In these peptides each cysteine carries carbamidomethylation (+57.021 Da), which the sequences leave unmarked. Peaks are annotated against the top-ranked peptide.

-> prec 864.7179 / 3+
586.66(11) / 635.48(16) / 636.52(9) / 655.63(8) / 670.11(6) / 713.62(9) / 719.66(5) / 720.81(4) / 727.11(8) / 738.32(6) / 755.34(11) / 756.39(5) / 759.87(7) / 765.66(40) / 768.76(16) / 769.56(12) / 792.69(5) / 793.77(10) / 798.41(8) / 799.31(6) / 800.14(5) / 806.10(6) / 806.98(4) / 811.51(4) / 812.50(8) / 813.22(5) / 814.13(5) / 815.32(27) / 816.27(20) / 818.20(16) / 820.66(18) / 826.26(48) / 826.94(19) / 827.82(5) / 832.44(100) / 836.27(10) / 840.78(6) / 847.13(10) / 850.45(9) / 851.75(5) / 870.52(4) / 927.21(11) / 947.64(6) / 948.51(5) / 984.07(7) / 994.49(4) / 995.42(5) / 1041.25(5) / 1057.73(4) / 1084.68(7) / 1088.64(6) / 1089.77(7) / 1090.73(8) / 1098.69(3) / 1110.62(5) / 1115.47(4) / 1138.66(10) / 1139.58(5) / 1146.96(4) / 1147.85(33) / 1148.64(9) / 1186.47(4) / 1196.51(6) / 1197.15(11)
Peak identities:
- 713.62: y13++
- 826.94: y15++ +VQ
- 870.52: y16++ +S
- 927.21: y17++ +I
- 1084.68: y20++ +SNN
- 1196.51: y22++ +GS(+79.97)
- 1147.85: y22-H3PO4++
- 765.66: y22-H3PO4+++
- 755.34: b8-H3PO4
- 836.27: b8-NH3
- 811.51: b17-H3PO4++
- 798.41: y22+++ or y23-H3PO4+++
- 832.44: prec-H3PO4+++
- 756.39: b8-H3PO4 M+1
Candidate sequences:
1. TVGS(+79.97)SNNISVQSSPSHGYT(+79.97)PTIAK | 0.25
2. TVGS(+79.97)SNNISVQSS(+79.97)PSHGYTPTIAK | 0.20
3. TVGSS(+79.97)NNISVQSSPSHGYT(+79.97)PTIAK | 0.10
4. TVGSS(+79.97)NNISVQSS(+79.97)PSHGYTPTIAK | 0.10
Same sequence; the site is what is uncertain.
Precursor neutral mass: 2591.132 Da

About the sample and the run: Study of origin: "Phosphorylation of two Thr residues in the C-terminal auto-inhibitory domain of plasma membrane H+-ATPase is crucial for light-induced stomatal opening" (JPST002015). Derived from Arabidopsis thaliana. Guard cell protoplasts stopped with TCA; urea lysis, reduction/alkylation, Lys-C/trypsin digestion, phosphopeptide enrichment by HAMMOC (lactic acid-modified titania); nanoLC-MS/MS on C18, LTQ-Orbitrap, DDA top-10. Conditions of this sample: material: guard cell protoplasts; extract: phosphopeptides (HAMMOC enrichment). The digestion used trypsin. The instrument in this experiment was LTQ Orbitrap. Low-resolution MS/MS; allow 0.5 m/z on fragment masses.